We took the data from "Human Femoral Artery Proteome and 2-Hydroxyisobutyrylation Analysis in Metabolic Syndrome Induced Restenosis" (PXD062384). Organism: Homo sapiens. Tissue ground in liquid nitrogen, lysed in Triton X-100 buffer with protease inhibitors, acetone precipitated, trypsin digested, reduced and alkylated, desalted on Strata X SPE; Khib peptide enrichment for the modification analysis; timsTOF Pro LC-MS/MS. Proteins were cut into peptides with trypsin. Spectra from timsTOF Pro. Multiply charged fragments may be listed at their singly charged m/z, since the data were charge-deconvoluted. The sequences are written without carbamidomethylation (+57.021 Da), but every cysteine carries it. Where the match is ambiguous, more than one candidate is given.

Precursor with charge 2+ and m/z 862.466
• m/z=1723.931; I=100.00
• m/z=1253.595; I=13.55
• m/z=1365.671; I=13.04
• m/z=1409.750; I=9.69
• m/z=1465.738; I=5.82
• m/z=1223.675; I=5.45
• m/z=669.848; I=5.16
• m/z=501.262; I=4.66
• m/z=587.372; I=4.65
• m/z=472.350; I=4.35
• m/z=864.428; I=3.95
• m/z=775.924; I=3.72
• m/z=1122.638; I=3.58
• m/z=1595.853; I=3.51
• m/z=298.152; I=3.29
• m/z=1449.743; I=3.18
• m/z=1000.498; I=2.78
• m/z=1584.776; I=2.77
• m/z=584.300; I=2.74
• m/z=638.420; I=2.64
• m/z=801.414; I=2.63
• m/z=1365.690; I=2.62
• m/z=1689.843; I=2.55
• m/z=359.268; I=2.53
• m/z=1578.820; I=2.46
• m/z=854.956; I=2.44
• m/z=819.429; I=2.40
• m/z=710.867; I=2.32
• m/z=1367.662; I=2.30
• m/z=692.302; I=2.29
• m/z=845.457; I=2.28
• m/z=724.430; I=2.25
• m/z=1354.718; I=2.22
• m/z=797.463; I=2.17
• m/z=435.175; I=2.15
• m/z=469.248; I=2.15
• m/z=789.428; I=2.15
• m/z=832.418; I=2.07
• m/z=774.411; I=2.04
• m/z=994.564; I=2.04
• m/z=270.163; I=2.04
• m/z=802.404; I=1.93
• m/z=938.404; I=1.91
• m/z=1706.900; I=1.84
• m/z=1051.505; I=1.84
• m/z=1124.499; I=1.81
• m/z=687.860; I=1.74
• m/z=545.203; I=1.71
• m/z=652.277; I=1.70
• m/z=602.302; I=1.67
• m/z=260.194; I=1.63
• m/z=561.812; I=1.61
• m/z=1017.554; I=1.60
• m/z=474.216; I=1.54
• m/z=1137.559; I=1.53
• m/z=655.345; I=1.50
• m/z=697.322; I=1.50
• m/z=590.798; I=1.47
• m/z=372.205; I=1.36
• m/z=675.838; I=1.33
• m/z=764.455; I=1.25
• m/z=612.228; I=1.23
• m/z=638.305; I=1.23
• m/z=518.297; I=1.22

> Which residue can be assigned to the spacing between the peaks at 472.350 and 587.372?
That is a gap of 115.022, so it matches aspartate (D) (residue mass 115.027).

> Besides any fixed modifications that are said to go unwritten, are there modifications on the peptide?
No modifications to list.

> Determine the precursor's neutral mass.
The calculation (m/z − 1.00728) × 2 returns 1722.917 Da.

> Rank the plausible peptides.
KWWTQAQAHDLVIK (confidence 0.99)

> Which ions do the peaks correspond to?
mz,ion
260.194,y2
298.152,b2-NH3
359.268,y3
472.350,y4
474.216,WWT internal
501.262,b3
561.812,y10++
584.300,b4-H2O
587.372,y5
602.302,b4
724.430,y6
789.428,b13++
801.414,b6
994.564,y9
1000.498,b8
1122.638,y10
1137.559,b9
1223.675,y11
1365.671,b11
1409.750,y12
1578.820,y13-NH3
1595.853,y13
1723.931,precursor

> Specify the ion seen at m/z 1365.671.
It is b11 at m/z 1365.671: the first 11 residues (KWWTQAQAHDL), charge 1+.